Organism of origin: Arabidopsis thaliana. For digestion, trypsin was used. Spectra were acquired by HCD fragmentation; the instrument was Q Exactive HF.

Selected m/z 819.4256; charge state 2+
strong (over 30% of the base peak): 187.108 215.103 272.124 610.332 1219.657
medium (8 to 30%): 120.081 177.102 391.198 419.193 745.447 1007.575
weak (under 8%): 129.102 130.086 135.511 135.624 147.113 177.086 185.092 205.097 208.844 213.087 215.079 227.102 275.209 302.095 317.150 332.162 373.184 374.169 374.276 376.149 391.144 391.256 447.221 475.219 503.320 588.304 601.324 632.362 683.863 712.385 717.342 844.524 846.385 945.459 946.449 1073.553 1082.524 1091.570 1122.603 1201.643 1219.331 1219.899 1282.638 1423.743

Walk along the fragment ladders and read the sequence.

For precursor m/z 819.4256 and charge 2+: neutral mass 1636.837 Da.

Here is the y series, read from the C-terminus and starting from water plus a proton (19.018):
y1 147.113: +128.095 = K
y2 275.209: +128.096 = K
y3 374.276: +99.067 = V
y4 503.320: +129.044 = E
y5 632.362: +129.042 = E
y6 745.447: +113.085 = L/I
y8 1007.575: +262.128 = tentatively V + Y, order unknown
y9 1122.603: +115.028 = D
y10 1219.657: +97.054 = P
y12 1423.743: +204.086 = tentatively F + G, order unknown
Gap from the last y ion to MH+: 214.10 = tentatively D + V, order unknown

b ladder (N-terminus first), start = proton (1.007):
b2 215.103: +214.096 = tentatively D + V, order unknown
b3 272.124: +57.021 = G
b4 419.193: +147.069 = F

Putting the steps together: <214.096>GFPD<262.128>LEEVKK. This is not a full sequence. Leu and Ile weigh the same, so both are written L.

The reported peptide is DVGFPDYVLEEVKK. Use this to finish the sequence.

- DV: calculated 214.095, observed 214.096
- YV: calculated 262.132, observed 262.128
Total: 1636.835 Da calculated, 1636.837 Da from the precursor.

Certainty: 99%
Explained peaks: 120.08 is imm F; 129.10 is y1-H2O; 130.09 is y1-NH3; 147.11 is y1; 177.10 is GF-CO internal; 185.09 is PD-CO internal; 187.11 is a2; 205.10 is GF internal; 213.09 is PD internal; 215.10 is b2; 272.12 is b3; 275.21 is y2; 374.28 is y3; 376.15 is PDY internal; 391.20 is a4; 419.19 is b4; 475.22 is PDYV internal; 503.32 is y4; 588.30 is PDYVL internal; 601.32 is y10-H2O++; 610.33 is y10++; 632.36 is y5; 683.86 is y11++; 717.34 is PDYVLE internal; 745.45 is y6; 1007.58 is y8; 1122.60 is y9; 1201.64 is y10-H2O; 1219.66 is y10; 1423.74 is y12